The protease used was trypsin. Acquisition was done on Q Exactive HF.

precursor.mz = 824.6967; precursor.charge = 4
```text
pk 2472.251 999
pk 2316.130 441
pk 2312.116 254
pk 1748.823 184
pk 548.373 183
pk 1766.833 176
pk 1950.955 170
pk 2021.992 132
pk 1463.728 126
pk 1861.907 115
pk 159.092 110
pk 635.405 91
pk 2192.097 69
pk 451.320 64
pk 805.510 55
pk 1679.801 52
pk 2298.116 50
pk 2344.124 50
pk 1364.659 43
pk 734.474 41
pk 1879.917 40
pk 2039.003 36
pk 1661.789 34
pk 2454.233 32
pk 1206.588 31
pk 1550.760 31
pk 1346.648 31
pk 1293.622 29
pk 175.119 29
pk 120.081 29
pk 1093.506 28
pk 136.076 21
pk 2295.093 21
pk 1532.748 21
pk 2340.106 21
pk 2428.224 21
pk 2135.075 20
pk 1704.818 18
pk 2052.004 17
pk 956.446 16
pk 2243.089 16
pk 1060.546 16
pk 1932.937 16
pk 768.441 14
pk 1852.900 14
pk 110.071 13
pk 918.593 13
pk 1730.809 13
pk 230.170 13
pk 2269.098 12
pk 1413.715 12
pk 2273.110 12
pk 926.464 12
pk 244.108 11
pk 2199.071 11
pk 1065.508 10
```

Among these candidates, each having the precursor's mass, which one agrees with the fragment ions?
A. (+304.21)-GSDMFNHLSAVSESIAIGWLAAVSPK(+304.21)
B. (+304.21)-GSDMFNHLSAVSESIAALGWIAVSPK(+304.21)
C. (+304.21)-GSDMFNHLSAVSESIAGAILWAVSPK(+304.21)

B.

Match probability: 99%
Interpreted peaks: 110.07 [immonium H]; 120.08 [immonium F]; 159.09 [immonium W]; 244.11 [int GW]; 451.32 [y(1)]; 548.37 [y(2)]; 635.41 [y(3)]; 734.47 [y(4)]; 805.51 [y(5)]; 918.59 [y(6)]; 956.45 [b(6)]; 1065.51 [a(7)]; 1093.51 [b(7)]; 1206.59 [b(8)]; 1293.62 [b(9)]; 1346.65 [b(10)-18]; 1364.66 [b(10)]; 1463.73 [b(11)]; 1532.75 [b(12)-18]; 1550.76 [b(12)]; 1661.79 [b(13)-18]; 1679.80 [b(13)]; 1748.82 [b(14)-18]; 1766.83 [b(14)]; 1861.91 [b(15)-18]; 1879.92 [b(15)]; 1932.94 [b(16)-18]; 1950.96 [b(16)]; 2021.99 [b(17)]; 2135.08 [b(18)]; 2192.10 [b(19)]